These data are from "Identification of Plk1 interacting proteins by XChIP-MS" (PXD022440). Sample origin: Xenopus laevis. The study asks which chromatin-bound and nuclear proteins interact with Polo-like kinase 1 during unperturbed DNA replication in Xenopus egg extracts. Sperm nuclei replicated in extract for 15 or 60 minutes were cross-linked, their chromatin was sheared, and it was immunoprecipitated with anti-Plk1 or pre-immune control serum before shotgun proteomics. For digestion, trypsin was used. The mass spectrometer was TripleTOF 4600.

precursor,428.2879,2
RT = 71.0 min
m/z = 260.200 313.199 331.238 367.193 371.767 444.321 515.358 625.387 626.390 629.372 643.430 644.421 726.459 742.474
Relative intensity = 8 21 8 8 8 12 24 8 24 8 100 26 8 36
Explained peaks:
260.200	y2
331.238	y3
444.321	y4
515.358	y5
626.390	y6-NH3
643.430	y6
742.474	y7
Sequence: LVQALALK
P(correct): 99%
Elemental formula: C40H74N10O10
Precursor mass error: +2.7 ppm